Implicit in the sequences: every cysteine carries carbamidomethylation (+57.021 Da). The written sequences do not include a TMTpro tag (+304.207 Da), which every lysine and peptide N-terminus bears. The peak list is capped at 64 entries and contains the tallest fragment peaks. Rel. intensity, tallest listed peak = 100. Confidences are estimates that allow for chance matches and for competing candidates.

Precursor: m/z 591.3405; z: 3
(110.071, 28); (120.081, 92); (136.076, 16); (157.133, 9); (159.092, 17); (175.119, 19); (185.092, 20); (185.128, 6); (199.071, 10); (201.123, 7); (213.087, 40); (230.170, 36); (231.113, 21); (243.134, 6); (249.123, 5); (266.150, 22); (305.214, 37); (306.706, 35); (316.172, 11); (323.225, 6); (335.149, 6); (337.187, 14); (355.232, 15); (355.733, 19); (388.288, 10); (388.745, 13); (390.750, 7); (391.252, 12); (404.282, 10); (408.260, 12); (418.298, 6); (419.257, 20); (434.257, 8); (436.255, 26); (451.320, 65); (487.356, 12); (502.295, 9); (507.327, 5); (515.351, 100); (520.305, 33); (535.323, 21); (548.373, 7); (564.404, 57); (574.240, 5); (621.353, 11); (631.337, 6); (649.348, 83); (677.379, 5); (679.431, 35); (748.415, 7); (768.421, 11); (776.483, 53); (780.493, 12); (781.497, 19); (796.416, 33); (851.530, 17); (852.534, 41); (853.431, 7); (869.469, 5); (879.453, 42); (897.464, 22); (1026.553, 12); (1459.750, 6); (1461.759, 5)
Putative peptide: NTEFTVPDLK
Confidence: 99%
Elemental formula: C68[13C]14H132N14[15N]4O24; Monoisotopic mass: 1771.0013 Da; Mass error: -0.9 ppm; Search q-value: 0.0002; Source protein: Titin (TTN, Q8WZ42); Order not fixed by the main ion series: none
Ion assignments: Imm-F (120.081); int. PD-CO (185.092); int. TV (201.123); int. PD (213.087); int. FT-H2O (231.113); int. FT (249.123); whole tag (305.214); y4^2+ (388.745); b1 (419.257); y1 (451.320); b2-H2O (502.295); b2 (520.305); y2 (564.404); a3 (621.353); b3-H2O (631.337); b3 (649.348); y9^2+ (677.379); y3 (679.431); a4 (768.421); y4 (776.483); b4 (796.416); a5 (869.469); b5-H2O (879.453); b5 (897.464)

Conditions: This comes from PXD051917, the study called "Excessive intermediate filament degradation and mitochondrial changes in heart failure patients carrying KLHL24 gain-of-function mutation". The sample was prepared from Homo sapiens. Enzyme used for proteolysis: trypsin. For these measurements the instrument was Orbitrap Exploris 480 and fragmentation was done by HCD.